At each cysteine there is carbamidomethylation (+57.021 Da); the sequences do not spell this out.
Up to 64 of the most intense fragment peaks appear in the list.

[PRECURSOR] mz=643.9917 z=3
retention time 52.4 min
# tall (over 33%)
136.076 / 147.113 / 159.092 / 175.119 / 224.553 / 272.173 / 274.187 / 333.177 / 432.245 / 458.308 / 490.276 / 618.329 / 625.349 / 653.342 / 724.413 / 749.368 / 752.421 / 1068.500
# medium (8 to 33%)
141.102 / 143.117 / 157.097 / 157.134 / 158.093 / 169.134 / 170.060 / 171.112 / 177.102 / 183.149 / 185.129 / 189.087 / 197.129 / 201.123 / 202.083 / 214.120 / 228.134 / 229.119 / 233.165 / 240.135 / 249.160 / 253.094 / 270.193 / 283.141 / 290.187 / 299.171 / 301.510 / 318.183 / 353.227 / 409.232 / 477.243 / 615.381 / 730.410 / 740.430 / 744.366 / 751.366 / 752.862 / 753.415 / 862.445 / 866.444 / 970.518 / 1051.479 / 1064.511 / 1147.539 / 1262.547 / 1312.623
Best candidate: RLYGYVNSDLMWVGEK, probability 99%
PTMs: none
Chemical formula: C88H132N22O25S
Calculated monoisotopic mass: 1928.9455 Da
Precursor mass error: +4.0 ppm
Share of listed intensity explained: 50%
Bonds covered: 12 of 15
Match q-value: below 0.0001
Observed mass: 1928.953 Da
Stretches of unproven order: R1-L2, Y3-G4, G14-E15
Annotation:
136.08: immonium Y
147.11: y1
157.10: int VG
159.09: immonium W
201.12: int DL-CO
202.08: int NS
214.12: int VN
229.12: int DL
270.19: b2
333.18: y3
432.25: y4
477.24: b8++
490.28: b4
618.33: y5
625.35: a5
653.34: b5
724.41: a6
749.37: y6
752.42: b6
862.45: y7
866.44: b7
1051.48: b9-NH3
1064.51: y9
1068.50: b9
1312.62: b11

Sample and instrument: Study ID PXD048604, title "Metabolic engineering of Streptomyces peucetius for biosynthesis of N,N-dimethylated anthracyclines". The sample under study is from Streptomyces peucetius subsp. caesius. Proteins were proteolysed with trypsin. Measured on Q Exactive HF (HCD).